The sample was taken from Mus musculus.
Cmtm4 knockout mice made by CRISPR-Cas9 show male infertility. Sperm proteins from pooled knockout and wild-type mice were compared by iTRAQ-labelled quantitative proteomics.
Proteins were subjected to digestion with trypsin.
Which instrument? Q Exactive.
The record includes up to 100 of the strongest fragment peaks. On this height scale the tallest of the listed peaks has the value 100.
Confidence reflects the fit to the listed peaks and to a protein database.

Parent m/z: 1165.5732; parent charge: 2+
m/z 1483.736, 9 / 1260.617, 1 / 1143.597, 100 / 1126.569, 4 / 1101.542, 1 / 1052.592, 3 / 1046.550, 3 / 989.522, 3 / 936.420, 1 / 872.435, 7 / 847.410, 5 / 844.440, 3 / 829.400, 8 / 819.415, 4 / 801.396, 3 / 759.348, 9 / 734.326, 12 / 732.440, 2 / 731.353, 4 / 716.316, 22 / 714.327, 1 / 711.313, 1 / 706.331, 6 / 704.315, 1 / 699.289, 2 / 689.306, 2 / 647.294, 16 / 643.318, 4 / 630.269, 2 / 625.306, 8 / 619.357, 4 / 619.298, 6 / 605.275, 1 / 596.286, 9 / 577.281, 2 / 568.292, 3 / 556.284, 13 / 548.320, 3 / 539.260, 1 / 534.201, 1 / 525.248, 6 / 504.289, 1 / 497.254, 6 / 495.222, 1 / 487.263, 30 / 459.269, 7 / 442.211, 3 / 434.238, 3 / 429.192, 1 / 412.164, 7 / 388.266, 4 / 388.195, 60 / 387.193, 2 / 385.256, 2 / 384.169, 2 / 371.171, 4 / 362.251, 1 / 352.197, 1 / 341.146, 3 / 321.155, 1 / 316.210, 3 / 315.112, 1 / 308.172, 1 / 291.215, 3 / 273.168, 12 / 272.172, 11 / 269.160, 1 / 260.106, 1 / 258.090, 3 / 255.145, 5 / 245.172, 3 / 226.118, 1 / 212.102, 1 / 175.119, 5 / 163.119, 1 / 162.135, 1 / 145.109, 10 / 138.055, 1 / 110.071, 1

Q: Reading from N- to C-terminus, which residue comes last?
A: That is arginine (R).

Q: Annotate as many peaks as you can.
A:
| m/z | ion |
|---|---|
| 1143.597 | y10 |
| 388.195 | b2 |
| 487.263 | b3 |
| 716.316 | b5-H2O |
| 647.294 | b4 |
| 273.168 | b1 |
| 734.326 | b5 |
| 272.172 | y2 |
| 145.109 | cleaved tag |
| 1483.736 | y13 |
| 596.286 | int PGPC(+57.02)LA |
| 829.400 | b6-H2O |
| 459.269 | a3 |
| 412.164 | int PGPC(+57.02) |
| 619.298 | a4 |
| 706.331 | a5 |
| 525.248 | int PGPC(+57.02)L |
| 255.145 | y2-NH3 |
| 175.119 | y1 |
| 847.410 | b6 |
| 371.171 | b2-NH3 |
| 1126.569 | y10-NH3 |
| 819.415 | a6 |
| 619.357 | y5 |
| 989.522 | y8 |
| 548.320 | y4 |
| 341.146 | int PQD |
| 245.172 | a1 |
| 258.090 | int PC(+57.02) |
| 1046.550 | y9 |
| 442.211 | int PC(+57.02)LA |
| 385.256 | y3 |
| 732.440 | y6 |
| 630.269 | b4-NH3 |
| 605.275 | int PC(+57.02)LAY |
| 260.106 | int VC(+57.02) |
| 315.112 | int GPC(+57.02) |
| 495.222 | int PQDPG |
| 226.118 | int PQ |

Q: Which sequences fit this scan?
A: (+144.10)-QDVC(+57.02)SLPQDPGPC(+57.02)LAYLPR, confident, 99%

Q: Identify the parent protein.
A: WAP four-disulfide core domain protein 6A (Wfdc6a, Q3UW55), residues 74 to 92.

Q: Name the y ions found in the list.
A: y1, y2, y3, y4, y5, y6, y8, y9, y10 and y13.